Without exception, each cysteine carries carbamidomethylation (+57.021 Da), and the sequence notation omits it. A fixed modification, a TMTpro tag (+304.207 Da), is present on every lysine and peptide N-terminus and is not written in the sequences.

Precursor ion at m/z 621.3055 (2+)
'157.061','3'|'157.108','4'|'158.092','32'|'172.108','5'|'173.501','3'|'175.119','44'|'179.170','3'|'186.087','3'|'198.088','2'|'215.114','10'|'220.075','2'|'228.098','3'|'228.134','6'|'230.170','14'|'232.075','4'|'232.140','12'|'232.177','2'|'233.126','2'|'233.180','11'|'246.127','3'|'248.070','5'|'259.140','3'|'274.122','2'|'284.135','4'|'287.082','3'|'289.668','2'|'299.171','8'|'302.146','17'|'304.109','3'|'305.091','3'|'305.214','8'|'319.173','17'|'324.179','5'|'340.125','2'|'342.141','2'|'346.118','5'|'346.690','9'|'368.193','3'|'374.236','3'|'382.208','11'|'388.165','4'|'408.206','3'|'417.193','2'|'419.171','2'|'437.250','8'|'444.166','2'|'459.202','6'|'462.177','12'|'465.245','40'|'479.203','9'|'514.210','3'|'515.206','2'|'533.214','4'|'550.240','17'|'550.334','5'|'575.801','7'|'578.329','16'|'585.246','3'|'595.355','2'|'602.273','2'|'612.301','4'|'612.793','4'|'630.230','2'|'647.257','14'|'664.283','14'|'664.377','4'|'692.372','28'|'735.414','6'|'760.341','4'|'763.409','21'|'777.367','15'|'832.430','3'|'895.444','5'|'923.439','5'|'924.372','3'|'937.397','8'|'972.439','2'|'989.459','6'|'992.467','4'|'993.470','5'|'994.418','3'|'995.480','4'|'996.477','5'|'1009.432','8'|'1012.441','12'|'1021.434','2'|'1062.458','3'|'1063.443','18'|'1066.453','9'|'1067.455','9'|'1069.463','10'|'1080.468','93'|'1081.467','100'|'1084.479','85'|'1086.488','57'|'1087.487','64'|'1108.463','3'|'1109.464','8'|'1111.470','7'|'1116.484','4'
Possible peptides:
1. CLNACSGR | confident, 99%
PTMs: only the fixed ones
From protein: Tenascin-R (Tnr, Q05546)
Precursor neutral mass: 1240.596 Da
Peak labels: y1-H2O = 157.108 | y1-NH3 = 158.092 | y1 = 175.119 | y2-NH3 = 215.114 | y2 = 232.140 | internal CSG-H2O = 287.082 | internal LNA = 299.171 | y3-NH3 = 302.146 | internal CSG = 305.091 | whole tag = 305.214 | y3 = 319.173 | internal NAC = 346.118 | a1 = 437.250 | internal LNAC = 459.202 | y4-NH3 = 462.177 | b1 = 465.245 | y4 = 479.203 | y5-NH3 = 533.214 | y5 = 550.240 | a2 = 550.334 | b2 = 578.329 | parent-H2O^2 = 612.301 | parent-NH3^2 = 612.793 | y6-NH3 = 647.257 | y6 = 664.283 | a3 = 664.377 | b3 = 692.372 | a4 = 735.414 | y7-NH3 = 760.341 | b4 = 763.409 | y7 = 777.367 | a5 = 895.444 | b5 = 923.439 | b6-H2O = 992.467

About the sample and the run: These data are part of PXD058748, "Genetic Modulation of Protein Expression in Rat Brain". The sample was sourced from Rattus norvegicus. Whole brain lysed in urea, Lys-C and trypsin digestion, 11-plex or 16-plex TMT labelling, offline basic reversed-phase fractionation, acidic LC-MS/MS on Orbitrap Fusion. The sample: material: whole brain. Proteolytic enzyme: trypsin. Instrument: Orbitrap Fusion, HCD.